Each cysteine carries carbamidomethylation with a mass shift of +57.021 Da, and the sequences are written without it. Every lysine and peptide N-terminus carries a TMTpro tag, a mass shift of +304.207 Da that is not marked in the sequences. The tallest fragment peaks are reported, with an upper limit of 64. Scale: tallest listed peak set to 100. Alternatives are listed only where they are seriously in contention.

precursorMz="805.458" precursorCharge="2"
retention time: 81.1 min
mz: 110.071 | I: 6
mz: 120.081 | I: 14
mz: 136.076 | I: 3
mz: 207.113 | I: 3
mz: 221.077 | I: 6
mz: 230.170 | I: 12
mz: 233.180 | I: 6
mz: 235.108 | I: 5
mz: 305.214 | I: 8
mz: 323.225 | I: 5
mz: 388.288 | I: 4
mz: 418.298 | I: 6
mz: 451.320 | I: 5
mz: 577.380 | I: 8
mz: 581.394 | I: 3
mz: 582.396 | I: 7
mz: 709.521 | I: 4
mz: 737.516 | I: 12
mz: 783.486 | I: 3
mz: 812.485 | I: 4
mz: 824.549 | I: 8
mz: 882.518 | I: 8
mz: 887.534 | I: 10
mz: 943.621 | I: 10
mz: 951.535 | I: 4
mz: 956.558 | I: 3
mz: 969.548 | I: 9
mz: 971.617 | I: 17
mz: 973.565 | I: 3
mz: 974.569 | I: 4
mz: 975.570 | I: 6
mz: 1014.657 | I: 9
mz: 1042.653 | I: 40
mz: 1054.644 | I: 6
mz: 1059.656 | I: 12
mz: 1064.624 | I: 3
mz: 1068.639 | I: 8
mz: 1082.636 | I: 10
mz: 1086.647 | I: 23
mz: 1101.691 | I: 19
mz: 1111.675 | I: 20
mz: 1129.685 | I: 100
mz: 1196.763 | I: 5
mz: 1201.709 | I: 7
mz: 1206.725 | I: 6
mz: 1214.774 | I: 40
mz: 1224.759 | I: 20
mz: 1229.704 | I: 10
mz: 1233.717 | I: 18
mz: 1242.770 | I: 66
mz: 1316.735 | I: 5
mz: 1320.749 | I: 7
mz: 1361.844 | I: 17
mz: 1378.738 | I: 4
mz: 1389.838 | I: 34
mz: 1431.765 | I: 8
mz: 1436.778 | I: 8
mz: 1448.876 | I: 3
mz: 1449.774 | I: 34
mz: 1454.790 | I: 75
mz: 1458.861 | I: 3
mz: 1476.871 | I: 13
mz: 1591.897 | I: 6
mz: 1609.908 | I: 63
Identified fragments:
221.077 y2
737.516 b1
824.549 b2
971.617 b3
1042.653 b4
1129.685 b5
1242.770 b6
1389.838 b7
1476.871 b8
1111.675 b5-18
1224.759 b6-18
1458.861 b8-18
709.521 a1
943.621 a3
1014.657 a4
1101.691 a5
1214.774 a6
1361.844 a7
1448.876 a8
1609.908 p
207.113 internal SF-28
235.108 internal SF
120.081 imm(F)
305.214 cleaved tag
Likeliest peptide: KSFASLFSD
Est. probability: 0.99
PTMs: only the fixed ones | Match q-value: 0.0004

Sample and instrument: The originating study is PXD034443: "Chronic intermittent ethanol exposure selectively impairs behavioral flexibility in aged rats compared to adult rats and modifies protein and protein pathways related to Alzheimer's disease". Sample origin: Rattus norvegicus. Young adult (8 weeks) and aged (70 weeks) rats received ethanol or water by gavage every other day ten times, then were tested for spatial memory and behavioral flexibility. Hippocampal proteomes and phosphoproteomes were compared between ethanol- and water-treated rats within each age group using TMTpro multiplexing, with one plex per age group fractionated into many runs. Conditions of this sample: material: hippocampus; time: young adult (8 weeks old at start); tmt mix: ethanol gavage and water gavage rats; fraction: 18. Digest: trypsin. Instrument: Q Exactive HF.